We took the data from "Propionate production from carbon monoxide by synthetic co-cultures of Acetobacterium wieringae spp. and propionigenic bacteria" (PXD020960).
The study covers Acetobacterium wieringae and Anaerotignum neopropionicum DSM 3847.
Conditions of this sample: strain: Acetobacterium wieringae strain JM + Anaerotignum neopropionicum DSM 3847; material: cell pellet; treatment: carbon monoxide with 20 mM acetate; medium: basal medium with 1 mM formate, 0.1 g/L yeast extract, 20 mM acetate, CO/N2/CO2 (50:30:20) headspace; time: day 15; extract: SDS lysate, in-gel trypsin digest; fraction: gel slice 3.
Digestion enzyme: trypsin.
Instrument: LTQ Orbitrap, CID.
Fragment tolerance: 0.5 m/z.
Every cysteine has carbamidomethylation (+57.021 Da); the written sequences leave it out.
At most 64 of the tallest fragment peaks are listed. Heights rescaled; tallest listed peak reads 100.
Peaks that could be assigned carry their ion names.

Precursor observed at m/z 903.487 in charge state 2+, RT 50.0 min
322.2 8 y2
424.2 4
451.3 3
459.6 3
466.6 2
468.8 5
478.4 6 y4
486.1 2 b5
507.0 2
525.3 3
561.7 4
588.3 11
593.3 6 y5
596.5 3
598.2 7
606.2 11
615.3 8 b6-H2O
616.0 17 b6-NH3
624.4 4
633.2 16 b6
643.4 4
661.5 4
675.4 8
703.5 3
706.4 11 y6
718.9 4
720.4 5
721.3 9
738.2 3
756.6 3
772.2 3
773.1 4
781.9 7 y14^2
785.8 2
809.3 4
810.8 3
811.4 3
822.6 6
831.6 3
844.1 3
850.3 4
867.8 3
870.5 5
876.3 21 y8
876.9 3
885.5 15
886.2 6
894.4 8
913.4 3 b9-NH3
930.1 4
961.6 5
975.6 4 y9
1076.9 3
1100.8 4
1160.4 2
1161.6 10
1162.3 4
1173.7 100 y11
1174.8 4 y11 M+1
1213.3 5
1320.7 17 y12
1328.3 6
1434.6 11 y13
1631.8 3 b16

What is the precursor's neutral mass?
(m/z − 1.00728) × 2 = 1804.959 Da.

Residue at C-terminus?
Residue: arginine (R).

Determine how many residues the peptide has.
Its length is 17 residues.

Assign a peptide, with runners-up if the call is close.
SGVQNFPTVGLIDGVFR - 0.99

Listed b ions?
b5, b6 and b16.

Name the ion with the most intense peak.
At m/z 1173.7: y11, corresponding to the last 11 residues (PTVGLIDGVFR), charge 1+.